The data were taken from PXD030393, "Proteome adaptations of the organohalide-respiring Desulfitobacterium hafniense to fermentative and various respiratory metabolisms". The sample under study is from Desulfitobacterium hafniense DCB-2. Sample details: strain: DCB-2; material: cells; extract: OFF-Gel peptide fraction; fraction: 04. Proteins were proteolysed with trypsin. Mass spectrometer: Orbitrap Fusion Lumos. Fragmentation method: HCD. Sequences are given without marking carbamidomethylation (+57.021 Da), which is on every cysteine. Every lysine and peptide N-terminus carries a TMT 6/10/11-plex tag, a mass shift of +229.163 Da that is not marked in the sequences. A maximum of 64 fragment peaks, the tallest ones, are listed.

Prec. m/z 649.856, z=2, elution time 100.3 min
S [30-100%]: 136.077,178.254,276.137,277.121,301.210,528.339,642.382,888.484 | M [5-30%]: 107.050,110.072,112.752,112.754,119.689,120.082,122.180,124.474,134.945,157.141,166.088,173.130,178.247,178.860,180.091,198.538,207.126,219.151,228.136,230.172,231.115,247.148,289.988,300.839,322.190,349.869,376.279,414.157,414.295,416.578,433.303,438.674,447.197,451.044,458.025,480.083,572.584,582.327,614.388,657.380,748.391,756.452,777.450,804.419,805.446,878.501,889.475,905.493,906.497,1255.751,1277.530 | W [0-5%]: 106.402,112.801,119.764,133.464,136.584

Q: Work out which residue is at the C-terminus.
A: It is phenylalanine (F).

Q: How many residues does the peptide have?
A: It has 9 residues.

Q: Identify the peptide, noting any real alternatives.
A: ALNNYTVQF
Certainty: 99%
Runners-up: none

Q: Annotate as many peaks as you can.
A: 120.082 (F immonium), 136.077 (Y immonium), 166.088 (y1), 230.172 (whole tag), 276.137 (y2-H2O), 277.121 (y2-NH3), 301.210 (b1), 414.295 (b2), 528.339 (b3), 614.388 (a4), 642.382 (b4), 777.450 (a5), 805.446 (b5), 878.501 (a6), 888.484 (b6-H2O), 889.475 (b6-NH3), 906.497 (b6)

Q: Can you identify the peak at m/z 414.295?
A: The ion observed at m/z 414.295 is b2. It represents the first 2 residues (AL), charge 1+.

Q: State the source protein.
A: Extracellular solute-binding protein family 5 (Dhaf_0331, B8G0X9), residues 150 to 158.